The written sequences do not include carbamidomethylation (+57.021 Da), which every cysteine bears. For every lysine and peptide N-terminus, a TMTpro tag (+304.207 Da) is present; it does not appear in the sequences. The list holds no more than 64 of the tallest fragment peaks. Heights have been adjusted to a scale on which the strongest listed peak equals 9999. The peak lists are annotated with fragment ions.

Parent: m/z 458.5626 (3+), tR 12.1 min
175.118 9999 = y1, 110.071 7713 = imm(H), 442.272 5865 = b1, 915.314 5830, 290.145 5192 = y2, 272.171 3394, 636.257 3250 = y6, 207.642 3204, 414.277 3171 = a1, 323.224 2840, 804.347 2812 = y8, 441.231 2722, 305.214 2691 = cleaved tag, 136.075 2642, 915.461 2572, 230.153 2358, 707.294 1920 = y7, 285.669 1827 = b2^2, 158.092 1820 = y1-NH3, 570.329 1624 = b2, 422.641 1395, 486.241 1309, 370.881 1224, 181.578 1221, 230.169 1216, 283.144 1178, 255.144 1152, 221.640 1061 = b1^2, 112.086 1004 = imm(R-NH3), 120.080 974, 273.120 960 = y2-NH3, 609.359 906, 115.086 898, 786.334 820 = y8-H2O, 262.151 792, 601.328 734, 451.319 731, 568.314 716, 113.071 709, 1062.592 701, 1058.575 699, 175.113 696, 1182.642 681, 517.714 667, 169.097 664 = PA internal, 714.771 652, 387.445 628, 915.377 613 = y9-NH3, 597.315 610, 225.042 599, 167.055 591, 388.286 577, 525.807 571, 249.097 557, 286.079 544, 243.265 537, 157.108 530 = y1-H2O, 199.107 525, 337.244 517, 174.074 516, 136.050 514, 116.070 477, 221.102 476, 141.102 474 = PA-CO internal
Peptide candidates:
  HQPASSGDDR (prob. 99%)
Modified residues: only the fixed ones | Calculated monoisotopic mass: 1372.6656 Da | Share of listed intensity explained: 50% | Species: Mus musculus | Neutral mass: 1372.666 Da

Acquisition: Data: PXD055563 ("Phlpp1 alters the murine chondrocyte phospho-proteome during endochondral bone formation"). Sample from Mus musculus. Recorded for this sample: material: chondrocytes; extract: total protein (unenriched); fraction: 11. Proteins were proteolysed with trypsin. MS used: Orbitrap Fusion Lumos.